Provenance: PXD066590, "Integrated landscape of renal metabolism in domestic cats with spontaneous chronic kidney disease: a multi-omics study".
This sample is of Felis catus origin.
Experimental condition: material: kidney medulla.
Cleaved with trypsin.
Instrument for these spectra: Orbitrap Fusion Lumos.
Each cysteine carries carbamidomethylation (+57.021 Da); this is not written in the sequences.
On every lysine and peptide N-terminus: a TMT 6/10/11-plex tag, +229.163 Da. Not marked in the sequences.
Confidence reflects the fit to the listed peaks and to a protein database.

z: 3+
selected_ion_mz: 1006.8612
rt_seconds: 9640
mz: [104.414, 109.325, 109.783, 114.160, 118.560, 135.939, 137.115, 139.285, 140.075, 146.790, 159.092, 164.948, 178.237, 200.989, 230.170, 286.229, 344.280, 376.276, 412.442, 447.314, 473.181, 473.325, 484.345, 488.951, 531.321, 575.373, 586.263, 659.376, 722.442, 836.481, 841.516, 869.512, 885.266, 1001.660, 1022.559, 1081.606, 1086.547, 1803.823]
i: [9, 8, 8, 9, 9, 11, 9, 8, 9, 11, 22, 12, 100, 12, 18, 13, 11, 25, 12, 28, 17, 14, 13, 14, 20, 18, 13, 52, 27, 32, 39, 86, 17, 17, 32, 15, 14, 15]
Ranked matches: {"GIMQPIPTCNIWDQIWNFQAK": "90%"}
Modified residues: only the fixed ones
Elemental formula: C133[13C]8H214N32[15N]2O35S2
Precursor error: -1.4 ppm
Share of listed intensity explained: 54%
Cleavages seen: 9 of 20
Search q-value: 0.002
Protein: Sulfotransferase (SULT1C4, A0ABI7VZS8)
Species: Felis catus
Order not shown by the fragments: G1-M3, P5-I6, P7-I15
Peaks accounted for:
m/z 159.09: immonium W
m/z 230.17: intact tag
m/z 376.28: y1
m/z 447.31: y2
m/z 473.18: int(PTCN)
m/z 531.32: b3
m/z 575.37: y3
m/z 586.26: int(PTCNI)
m/z 659.38: b4
m/z 722.44: y4
m/z 836.48: y5
m/z 841.52: a6
m/z 869.51: b6
m/z 1022.56: y6